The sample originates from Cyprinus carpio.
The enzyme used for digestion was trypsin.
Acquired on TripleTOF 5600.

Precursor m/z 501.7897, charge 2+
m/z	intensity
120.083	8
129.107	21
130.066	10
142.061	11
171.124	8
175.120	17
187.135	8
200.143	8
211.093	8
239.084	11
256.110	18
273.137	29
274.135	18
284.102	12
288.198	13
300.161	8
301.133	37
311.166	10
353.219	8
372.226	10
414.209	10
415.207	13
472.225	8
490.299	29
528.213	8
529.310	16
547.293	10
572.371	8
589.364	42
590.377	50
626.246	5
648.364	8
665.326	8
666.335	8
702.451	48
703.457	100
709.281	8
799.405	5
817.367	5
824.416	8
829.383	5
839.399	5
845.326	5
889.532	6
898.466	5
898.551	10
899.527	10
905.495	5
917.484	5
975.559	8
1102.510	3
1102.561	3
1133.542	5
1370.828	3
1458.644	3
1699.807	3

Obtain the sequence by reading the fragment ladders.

A neutral mass of 1001.565 Da follows from the precursor at m/z 501.7897 with charge 2+.

y series (read from the C-terminus; start 19.018, water plus a proton):
y1 175.120: +156.102 = R
y2 288.198: +113.078 = L/I
y4 490.299: +202.101 = a mass that would fit T + T
y5 589.364: +99.065 = V
y6 702.451: +113.087 = L/I
MH+ minus the last y ion: 300.12 = a gap, perhaps H + Y, or N + W

b series read N-terminus first; origin at a proton (1.007):
b2 301.133: +300.126 = a gap, perhaps H + Y, or N + W
b3 414.209: +113.076 = L/I

Sequence with mass gaps: {300.126}LV{202.101}LR. I and L are not distinguished.

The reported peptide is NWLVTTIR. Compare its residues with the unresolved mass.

- NW: calculated 300.122, observed 300.126
- TT: calculated 202.095, observed 202.101
Whole peptide: calculated 1001.566 Da, measured 1001.565.

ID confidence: almost certain, 99%
Ions assigned:
175.120  y1
288.198  y2
490.299  y4
589.364  y5
702.451  y6
301.133  b2
414.209  b3
372.226  y3-NH3
284.102  b2-NH3
273.137  a2